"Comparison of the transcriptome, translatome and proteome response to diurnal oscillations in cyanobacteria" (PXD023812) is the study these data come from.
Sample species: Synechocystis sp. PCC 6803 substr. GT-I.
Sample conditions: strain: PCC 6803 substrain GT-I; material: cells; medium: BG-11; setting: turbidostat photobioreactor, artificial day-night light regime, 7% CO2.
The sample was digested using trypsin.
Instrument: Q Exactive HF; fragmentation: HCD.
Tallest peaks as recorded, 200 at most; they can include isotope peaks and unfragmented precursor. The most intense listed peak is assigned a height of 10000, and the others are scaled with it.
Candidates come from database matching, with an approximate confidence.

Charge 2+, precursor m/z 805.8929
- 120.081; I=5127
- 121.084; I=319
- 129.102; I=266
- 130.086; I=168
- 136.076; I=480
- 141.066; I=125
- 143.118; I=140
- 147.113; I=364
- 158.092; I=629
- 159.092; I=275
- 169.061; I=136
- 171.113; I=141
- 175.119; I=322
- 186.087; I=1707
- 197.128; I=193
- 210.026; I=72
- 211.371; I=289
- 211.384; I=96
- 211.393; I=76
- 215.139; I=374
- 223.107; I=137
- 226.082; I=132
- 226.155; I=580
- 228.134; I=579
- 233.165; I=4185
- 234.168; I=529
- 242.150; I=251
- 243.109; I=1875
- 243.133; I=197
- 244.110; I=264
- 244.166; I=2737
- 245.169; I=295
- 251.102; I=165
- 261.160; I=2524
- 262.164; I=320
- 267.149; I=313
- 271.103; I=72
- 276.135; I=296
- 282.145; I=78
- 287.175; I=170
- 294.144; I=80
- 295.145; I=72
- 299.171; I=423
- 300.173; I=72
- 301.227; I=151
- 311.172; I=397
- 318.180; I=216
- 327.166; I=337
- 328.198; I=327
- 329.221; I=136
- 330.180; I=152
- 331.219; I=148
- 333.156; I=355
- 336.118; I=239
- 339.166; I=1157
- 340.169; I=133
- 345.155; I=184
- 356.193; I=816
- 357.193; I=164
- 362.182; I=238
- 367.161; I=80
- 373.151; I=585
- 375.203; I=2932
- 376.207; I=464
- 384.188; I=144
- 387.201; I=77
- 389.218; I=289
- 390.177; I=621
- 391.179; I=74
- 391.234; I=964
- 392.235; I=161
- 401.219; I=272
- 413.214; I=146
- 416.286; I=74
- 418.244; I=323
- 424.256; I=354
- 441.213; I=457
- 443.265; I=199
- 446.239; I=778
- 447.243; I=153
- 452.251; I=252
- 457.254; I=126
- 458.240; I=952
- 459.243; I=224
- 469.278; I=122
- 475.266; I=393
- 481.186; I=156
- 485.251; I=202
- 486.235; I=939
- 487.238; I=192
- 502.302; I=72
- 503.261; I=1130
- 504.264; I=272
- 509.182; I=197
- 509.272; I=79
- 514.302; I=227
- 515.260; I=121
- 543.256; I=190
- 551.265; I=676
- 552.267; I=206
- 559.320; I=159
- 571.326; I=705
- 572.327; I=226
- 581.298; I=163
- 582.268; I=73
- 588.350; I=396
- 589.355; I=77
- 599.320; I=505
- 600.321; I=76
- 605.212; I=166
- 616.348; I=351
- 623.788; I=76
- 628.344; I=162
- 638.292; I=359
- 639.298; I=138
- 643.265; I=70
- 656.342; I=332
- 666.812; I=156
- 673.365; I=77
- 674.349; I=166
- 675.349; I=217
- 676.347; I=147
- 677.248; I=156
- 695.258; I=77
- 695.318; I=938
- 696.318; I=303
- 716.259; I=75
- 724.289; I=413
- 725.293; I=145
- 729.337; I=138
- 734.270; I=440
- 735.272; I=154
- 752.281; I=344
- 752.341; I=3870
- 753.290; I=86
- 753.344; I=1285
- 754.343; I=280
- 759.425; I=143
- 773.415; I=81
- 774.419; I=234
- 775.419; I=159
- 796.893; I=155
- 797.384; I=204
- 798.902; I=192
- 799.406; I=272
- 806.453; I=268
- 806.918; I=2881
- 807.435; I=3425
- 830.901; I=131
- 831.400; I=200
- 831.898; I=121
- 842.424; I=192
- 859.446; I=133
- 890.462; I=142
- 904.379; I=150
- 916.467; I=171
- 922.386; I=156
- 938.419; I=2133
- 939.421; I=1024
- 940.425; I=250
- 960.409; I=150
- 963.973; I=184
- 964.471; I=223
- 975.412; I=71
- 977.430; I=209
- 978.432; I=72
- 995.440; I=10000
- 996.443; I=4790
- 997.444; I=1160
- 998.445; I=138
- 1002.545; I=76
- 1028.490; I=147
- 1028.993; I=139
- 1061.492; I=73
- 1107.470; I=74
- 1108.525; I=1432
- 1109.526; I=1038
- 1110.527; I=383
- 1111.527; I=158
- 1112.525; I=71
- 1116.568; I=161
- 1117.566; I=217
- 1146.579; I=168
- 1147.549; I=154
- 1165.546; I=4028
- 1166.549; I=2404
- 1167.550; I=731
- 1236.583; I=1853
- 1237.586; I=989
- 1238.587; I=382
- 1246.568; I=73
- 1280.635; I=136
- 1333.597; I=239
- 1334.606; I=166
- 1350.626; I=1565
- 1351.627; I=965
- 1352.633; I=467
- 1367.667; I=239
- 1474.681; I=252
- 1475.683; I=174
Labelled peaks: y9 at 995.440, immonium F at 120.081, y9 13C at 996.443, a2 at 233.165, y11 at 1165.546, y7 at 752.341, b3 at 375.203, y2 at 244.166, b2 at 261.160, y11 13C at 1166.549, y8 at 938.419, internal-NAG at 243.109, y12 at 1236.583, internal-NA at 186.087, y13 at 1350.626, y10 at 1108.525, y7 13C at 753.344, y9 13C2 at 997.444, b5 at 503.261, y10 13C at 1109.526, y8 13C at 939.421, y12 13C at 1237.586, y13 13C at 1351.627, y3 at 391.234, b5-NH3 at 486.235, y6 at 695.318, internal-LNAG at 356.193, b4 at 446.239, y11 13C2 at 1167.550, y4 at 551.265, internal-NA-CO at 158.092, y2-H2O at 226.155, internal-LN at 228.134, a2 13C at 234.168, b6-NH3 at 599.320, y13 13C2 at 1352.633, b3 13C at 376.207, internal-LNA at 299.171, a6 at 588.350, a5 at 475.266, y10 13C2 at 1110.527, y12 13C2 at 1238.587, y1 at 147.113, y5 at 638.292, b6 at 616.348, b7-NH3 at 656.342, a4 at 418.244, b2 13C at 262.164, immonium F 13C at 121.084, y6 13C at 696.318, y2 13C at 245.169, y7 13C2 at 754.343, immonium W at 159.092, b5 13C at 504.264, y1-H2O at 129.102, internal-GW at 244.110, internal-AGI at 242.150, y8 13C2 at 940.425, y13-NH3 at 1333.597, y9-H2O at 977.430, y4 13C at 552.267, precursor-NH3(2+) at 797.384, b5-H2O at 485.251, b5-NH3 13C at 487.238, b8-NH3 at 842.424, b9 at 916.467, y1-NH3 at 130.086, y13-NH3 13C at 1334.606, internal-IGW at 357.193, y3 13C at 392.235, y10 13C3 at 1111.527, y13-H2O(2+) at 666.812, precursor-H2O(2+) at 796.893, b4 13C at 447.243, internal-GI at 171.113, internal-GI-CO at 143.118, y5 13C at 639.298, y9 13C3 at 998.445, b8 at 859.446, a6 13C at 589.355, b7 at 673.365, b6-NH3 13C at 600.321, internal-LNA 13C at 300.173, y9-H2O 13C at 978.432
Sequence: FLNAGIGWGGSC(+57.02)FPK
Posterior probability: 99%
PTMs: carbamidomethylation on C12 | Theoretical neutral mass: 1609.7711 Da | Precursor error: +0.1 ppm | Backbone bonds with an ion: 13 of 14 | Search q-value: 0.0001 | Protein match: UDP-glucose 6-dehydrogenase (slr1299, P72834) | Precursor neutral mass: 1609.771 Da